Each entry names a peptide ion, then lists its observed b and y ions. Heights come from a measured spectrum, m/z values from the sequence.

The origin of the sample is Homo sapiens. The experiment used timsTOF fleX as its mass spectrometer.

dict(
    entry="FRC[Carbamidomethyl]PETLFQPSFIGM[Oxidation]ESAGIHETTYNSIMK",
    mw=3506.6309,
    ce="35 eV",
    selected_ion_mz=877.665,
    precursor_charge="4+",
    mz=[278.153, 396.179, 452.721, 464.207, 526.255, 590.284, 612.290, 638.811, 682.327, 690.303, 755.861, 791.350, 812.403, 840.914, 904.435, 914.416, 914.431, 942.927, 999.469, 1051.503, 1073.003, 1116.519, 1165.046, 1179.562, 1229.075, 1302.609, 1393.678, 1409.675],
    intensity=[56, 527, 56, 310, 459, 999, 440, 571, 217, 267, 379, 143, 341, 397, 335, 273, 242, 323, 440, 279, 509, 316, 832, 360, 261, 366, 56, 329],
    assignment=["y2+", "b6++", "b7++", "b3+", "b8++", "b9++", "y10++", "b10++", "b11++", "b5+", "b12++", "b6+", "b13++", "b14++", "b7+", "y16++", "b15++", "y17++", "y18++", "b8+", "y19++", "y20++", "y21++", "b9+", "y22++", "y23++", "y12+", "y25++"]
)

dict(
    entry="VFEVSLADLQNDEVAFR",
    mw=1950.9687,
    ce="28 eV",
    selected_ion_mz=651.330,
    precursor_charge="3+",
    mz=[161.597, 322.187, 376.187, 393.224, 425.706, 475.255, 489.736, 492.293, 546.278, 562.287, 603.791, 621.336, 639.310, 675.371, 736.362, 739.368, 746.408, 788.902, 850.405, 861.435, 974.519, 978.464, 1091.548, 1206.575, 1277.612],
    intensity=[92, 387, 102, 540, 764, 673, 805, 754, 336, 326, 632, 459, 550, 632, 438, 724, 408, 999, 571, 714, 255, 347, 275, 306, 377],
    assignment=["y2++", "y2+", "b3+", "y3+", "y7++", "b4+", "y8++", "y4+", "y9++", "b5+", "y10++", "y5+", "y11++", "b6+", "y6+", "y13++", "b7+", "y14++", "y7+", "b8+", "b9+", "y8+", "y9+", "y10+", "y11+"]
)

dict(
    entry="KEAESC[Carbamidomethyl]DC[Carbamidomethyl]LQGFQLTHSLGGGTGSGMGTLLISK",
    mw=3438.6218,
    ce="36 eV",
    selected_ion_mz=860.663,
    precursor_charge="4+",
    mz=[234.145, 329.182, 347.229, 431.757, 458.225, 460.268, 460.313, 490.676, 545.257, 547.218, 573.397, 582.818, 611.247, 639.758, 639.840, 668.350, 674.445, 705.287, 713.292, 731.466, 777.322, 820.314, 833.864, 862.507, 884.387, 887.462, 919.528, 944.004, 980.345, 996.433, 1006.560, 1008.033, 1052.975, 1063.582, 1081.486, 1081.567, 1093.429, 1109.996, 1110.078, 1138.507, 1174.107, 1189.031, 1217.542, 1221.487, 1221.651, 1261.058, 1278.509, 1289.568, 1434.123],
    intensity=[171, 262, 396, 719, 165, 524, 993, 402, 219, 536, 500, 292, 402, 505, 67, 402, 695, 475, 487, 999, 55, 268, 475, 378, 536, 457, 871, 445, 347, 134, 481, 457, 707, 725, 439, 353, 384, 311, 390, 286, 189, 396, 451, 652, 286, 158, 292, 426, 55],
    assignment=["y2+", "b3+", "y3+", "y8++", "b4+", "y9++", "y4+", "b8++", "b5+", "b9++", "y5+", "y12++", "b10++", "b11++", "y14++", "y15++", "y6+", "b6+", "b12++", "y7+", "b13++", "b7+", "b14++", "y8+", "b15++", "y19++", "y9+", "y20++", "b8+", "b17++", "y10+", "y21++", "b18++", "y11+", "b19++", "y22++", "b9+", "b20++", "y23++", "b21++", "y24++", "b22++", "b23++", "b10+", "y13+", "b24++", "b11+", "b25++", "b28++"]
)

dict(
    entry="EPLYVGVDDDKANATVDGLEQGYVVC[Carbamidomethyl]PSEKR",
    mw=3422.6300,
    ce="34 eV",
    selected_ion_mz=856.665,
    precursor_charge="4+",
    mz=[503.250, 519.289, 602.318, 776.372, 875.440, 918.451, 974.509, 1004.494, 1051.500, 1194.594],
    intensity=[459, 459, 737, 704, 491, 999, 737, 344, 639, 622],
    assignment=["b4+", "y4+", "b5+", "y6+", "y7+", "y16++", "y8+", "y18++", "b20++", "y10+"]
)

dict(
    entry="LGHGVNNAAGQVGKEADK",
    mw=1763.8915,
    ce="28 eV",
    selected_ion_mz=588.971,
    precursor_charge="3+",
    mz=[308.172, 365.193, 446.225, 462.219, 466.246, 510.254, 537.283, 559.789, 578.305, 588.299, 647.336, 651.326, 692.347, 700.860, 729.371, 746.404, 763.385, 809.900, 826.411, 834.422, 874.463, 891.443, 931.484, 1002.521, 1019.502, 1118.570],
    intensity=[419, 666, 999, 580, 687, 537, 601, 301, 526, 795, 526, 752, 537, 569, 387, 236, 387, 634, 719, 473, 107, 247, 505, 526, 419, 483],
    assignment=["b3+", "b4+", "b10++", "y4+", "y9++", "b11++", "y11++", "b12++", "b6+", "b13++", "y6+", "y13++", "b7+", "y14++", "y15++", "y7+", "b8+", "b17++", "y17++", "b9+", "y8+", "b10+", "y9+", "y10+", "b11+", "b12+"]
)

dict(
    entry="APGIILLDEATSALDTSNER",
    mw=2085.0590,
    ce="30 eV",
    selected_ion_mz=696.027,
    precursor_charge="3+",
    mz=[496.736, 505.237, 565.371, 606.284, 678.455, 721.311, 834.395, 905.432, 922.524, 992.464, 993.562, 1093.512, 1094.609],
    intensity=[999, 463, 110, 718, 548, 841, 828, 475, 377, 110, 231, 244, 439],
    assignment=["y9++", "y4+", "b6+", "y5+", "b7+", "y6+", "y7+", "y8+", "b9+", "y9+", "b10+", "y10+", "b11+"]
)

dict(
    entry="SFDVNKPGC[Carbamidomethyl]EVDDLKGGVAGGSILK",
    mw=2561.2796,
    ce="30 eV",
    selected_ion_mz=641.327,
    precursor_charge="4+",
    mz=[260.197, 350.135, 517.334, 550.345, 574.356, 645.393, 801.483, 845.415, 858.504, 936.480, 986.599],
    intensity=[460, 407, 557, 672, 469, 469, 88, 318, 283, 999, 371],
    assignment=["y2+", "b3+", "y5+", "y12++", "y6+", "y7+", "y9+", "b8+", "y10+", "y19++", "y11+"]
)

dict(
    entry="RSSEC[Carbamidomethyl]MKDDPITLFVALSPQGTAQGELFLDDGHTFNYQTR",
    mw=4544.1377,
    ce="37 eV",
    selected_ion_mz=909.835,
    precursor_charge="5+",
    mz=[460.215, 555.221, 567.289, 619.781, 620.246, 660.290, 677.295, 681.331, 733.837, 751.286, 767.355, 840.890, 890.424, 925.942, 928.434, 929.448, 956.945, 982.484, 1020.974, 1026.000, 1056.493, 1109.435, 1135.527, 1238.555, 1248.083, 1291.599, 1433.194],
    intensity=[803, 836, 98, 803, 630, 673, 532, 999, 858, 348, 521, 293, 130, 597, 304, 98, 510, 391, 521, 489, 652, 358, 640, 250, 565, 521, 326],
    assignment=["b4+", "b9++", "y4+", "y10++", "b5+", "b11++", "y11++", "y5+", "y12++", "b6+", "b13++", "b14++", "b15++", "b16++", "y15++", "y7+", "y16++", "b17++", "y17++", "b18++", "y18++", "b9+", "y20++", "y10+", "y22++", "y23++", "y26++"]
)

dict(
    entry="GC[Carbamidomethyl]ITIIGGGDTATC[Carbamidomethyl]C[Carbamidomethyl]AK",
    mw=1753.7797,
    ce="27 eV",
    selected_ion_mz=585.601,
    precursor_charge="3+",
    mz=[406.175, 432.191, 492.200, 538.211, 545.275, 549.221, 605.763, 639.259, 658.359, 710.296, 712.829, 715.381, 769.371, 811.344, 829.424, 926.371, 944.451, 983.392, 1040.414, 1097.435, 1210.519],
    intensity=[703, 370, 601, 481, 527, 444, 657, 906, 92, 509, 213, 222, 999, 444, 407, 194, 314, 204, 583, 379, 120],
    assignment=["y7++", "b4+", "y9++", "y4+", "b5+", "y11++", "y12++", "y5+", "b6+", "y6+", "y14++", "b7+", "y15++", "y7+", "b9+", "y8+", "b10+", "y9+", "y10+", "y11+", "y12+"]
)

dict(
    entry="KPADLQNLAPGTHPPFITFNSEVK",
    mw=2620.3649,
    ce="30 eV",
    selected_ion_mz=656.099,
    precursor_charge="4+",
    mz=[297.192, 384.206, 412.219, 412.711, 462.256, 476.267, 525.303, 576.299, 639.840, 653.362, 708.370, 723.367, 767.405, 769.410, 787.404, 824.415, 835.930, 871.449, 880.489, 951.526, 1181.620, 1278.673],
    intensity=[188, 308, 225, 274, 233, 278, 199, 233, 383, 192, 252, 218, 327, 360, 83, 139, 999, 424, 161, 131, 184, 34],
    assignment=["b3+", "b7++", "b4+", "y7++", "y4+", "b9++", "b5+", "y5+", "y11++", "b6+", "y12++", "y6+", "b7+", "b15++", "y14++", "y7+", "y15++", "y16++", "b8+", "b9+", "y10+", "y11+"]
)

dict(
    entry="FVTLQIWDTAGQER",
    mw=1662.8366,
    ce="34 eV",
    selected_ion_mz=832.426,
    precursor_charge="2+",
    mz=[432.220, 489.242, 560.279, 661.326, 702.419, 776.353, 888.498, 962.433, 1075.517, 1104.572, 1203.575],
    intensity=[716, 999, 386, 462, 283, 669, 622, 575, 519, 443, 368],
    assignment=["y3+", "y4+", "y5+", "y6+", "b6+", "y7+", "b7+", "y8+", "y9+", "b9+", "y10+"]
)

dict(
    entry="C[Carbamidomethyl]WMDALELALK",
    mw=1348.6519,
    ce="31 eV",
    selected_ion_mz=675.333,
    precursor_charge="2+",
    mz=[331.234, 347.117, 478.158, 573.361, 593.185, 686.445, 757.482, 777.306, 872.509, 906.348, 1003.549, 1090.470, 1189.629],
    intensity=[227, 381, 628, 731, 381, 546, 741, 299, 896, 309, 999, 288, 371],
    assignment=["y3+", "b2+", "b3+", "y5+", "b4+", "y6+", "y7+", "b6+", "y8+", "b7+", "y9+", "b9+", "y10+"]
)

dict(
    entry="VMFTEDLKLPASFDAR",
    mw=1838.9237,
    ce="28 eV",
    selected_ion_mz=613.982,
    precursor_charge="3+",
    mz=[231.116, 361.183, 438.732, 508.251, 559.322, 595.283, 608.275, 616.835, 666.321, 681.357, 723.302, 731.880, 763.373, 797.895, 805.415, 836.386, 870.935, 876.457, 964.481, 1004.552, 1077.565, 1117.636, 1174.618, 1361.706],
    intensity=[533, 415, 466, 432, 339, 542, 449, 610, 466, 974, 483, 957, 787, 415, 999, 85, 237, 339, 102, 398, 305, 500, 76, 356],
    assignment=["b2+", "y3+", "y8++", "y4+", "y10++", "y5+", "b5+", "y11++", "y6+", "y12++", "b6+", "y13++", "y7+", "b14++", "y14++", "b7+", "y15++", "y8+", "b8+", "y9+", "b9+", "y10+", "b10+", "y12+"]
)

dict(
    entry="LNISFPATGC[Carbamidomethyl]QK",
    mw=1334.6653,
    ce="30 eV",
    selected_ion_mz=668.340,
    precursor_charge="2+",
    mz=[228.134, 428.250, 492.223, 575.319, 593.271, 664.308, 672.372, 761.361, 908.429, 995.461, 1108.546, 1222.589],
    intensity=[280, 145, 222, 126, 151, 62, 28, 999, 210, 256, 151, 123],
    assignment=["b2+", "b4+", "y4+", "b5+", "y5+", "y6+", "b6+", "y7+", "y8+", "y9+", "y10+", "y11+"]
)